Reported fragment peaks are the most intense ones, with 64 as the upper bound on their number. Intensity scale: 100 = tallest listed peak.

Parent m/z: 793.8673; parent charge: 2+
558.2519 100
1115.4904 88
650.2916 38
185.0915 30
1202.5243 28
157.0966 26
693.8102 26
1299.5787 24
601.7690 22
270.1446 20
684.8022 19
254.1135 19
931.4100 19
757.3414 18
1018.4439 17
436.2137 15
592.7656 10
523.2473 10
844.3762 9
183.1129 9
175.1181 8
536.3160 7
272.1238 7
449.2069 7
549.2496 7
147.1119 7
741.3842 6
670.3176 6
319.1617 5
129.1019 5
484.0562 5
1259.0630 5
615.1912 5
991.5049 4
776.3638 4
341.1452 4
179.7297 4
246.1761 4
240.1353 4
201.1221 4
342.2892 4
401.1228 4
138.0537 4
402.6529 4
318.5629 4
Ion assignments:
175.1181  y1
436.2137  y4
523.2473  y5
670.3176  y6
757.3414  y7
844.3762  y8
931.4100  y9
1018.4439  y10
1115.4904  y11
558.2519  y11++
1202.5243  y12
601.7690  y12++
1299.5787  y13
650.2916  y13++
693.8102  y14++
201.1221  b2
549.2496  y11-H2O++
592.7656  y12-H2O++
684.8022  y14-H2O++
183.1129  b2-H2O
270.1446  b3-H2O
157.0966  int SP-CO
185.0915  int SP
254.1135  int SSP-H2O
272.1238  int SSP
Proposed sequence: LSSPSPSSSSFSSSSR
Match confidence: 0.99
Theoretical neutral mass: 1585.7220 Da; Precursor error: -1.2 ppm; Protein: Heavy metal translocating P-type ATPase subfamily protein (TGGT1_201150, S7WB84); Taxon: Toxoplasma gondii; Precursor neutral mass: 1585.720 Da; Order not fixed by the main ion series: L1-S2

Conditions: The biological material was derived from Toxoplasma gondii GT1. Peptides were produced with trypsin as the protease. The instrument used was Q Exactive Plus.